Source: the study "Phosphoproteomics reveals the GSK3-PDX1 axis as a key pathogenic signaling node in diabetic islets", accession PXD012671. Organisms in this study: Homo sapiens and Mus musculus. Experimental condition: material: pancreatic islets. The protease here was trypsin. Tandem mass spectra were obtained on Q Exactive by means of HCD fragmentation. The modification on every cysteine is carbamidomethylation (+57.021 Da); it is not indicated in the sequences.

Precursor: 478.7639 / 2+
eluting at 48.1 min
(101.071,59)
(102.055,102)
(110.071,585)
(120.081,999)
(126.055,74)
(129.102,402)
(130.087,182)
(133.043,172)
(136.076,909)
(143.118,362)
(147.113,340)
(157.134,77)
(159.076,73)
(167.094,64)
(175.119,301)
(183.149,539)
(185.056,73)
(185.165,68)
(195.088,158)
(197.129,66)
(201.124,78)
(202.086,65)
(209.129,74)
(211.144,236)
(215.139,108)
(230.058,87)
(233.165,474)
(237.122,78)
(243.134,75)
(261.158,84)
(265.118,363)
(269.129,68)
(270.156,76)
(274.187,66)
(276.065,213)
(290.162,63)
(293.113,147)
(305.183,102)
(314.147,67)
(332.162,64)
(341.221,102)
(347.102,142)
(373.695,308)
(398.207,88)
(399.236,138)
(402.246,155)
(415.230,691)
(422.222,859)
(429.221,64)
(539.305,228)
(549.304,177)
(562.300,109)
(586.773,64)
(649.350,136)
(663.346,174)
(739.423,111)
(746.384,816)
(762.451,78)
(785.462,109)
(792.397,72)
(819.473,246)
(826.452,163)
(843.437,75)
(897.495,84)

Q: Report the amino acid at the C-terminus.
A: K, lysine.

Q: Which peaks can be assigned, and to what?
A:
y1 +K 147.11
y2 +N 261.16
y4 +PG 415.23
y5 +F 562.30
y7 +PS 746.38
y7^2 373.70
y8 +P 843.44
y8^2 422.22
b2 +LP 211.14
y1-18 129.10
y1-17 130.09
y4-17 398.21
b8-18 792.40
a2 183.15
int. PSF 332.16
immonium F 120.08

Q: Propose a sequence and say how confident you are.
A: LPPSFPGNK
Conf.: firm

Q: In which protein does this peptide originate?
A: Epidermal growth factor receptor kinase substrate 8-like protein 2 (EPS8L2, Q9H6S3, Homo sapiens), residues 575 to 583.

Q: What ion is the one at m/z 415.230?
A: The peak at m/z 415.230 belongs to y4, i.e. the last 4 residues (PGNK), charge 1+.

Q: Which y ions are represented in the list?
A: y1, y2, y4, y5, y7 and y8.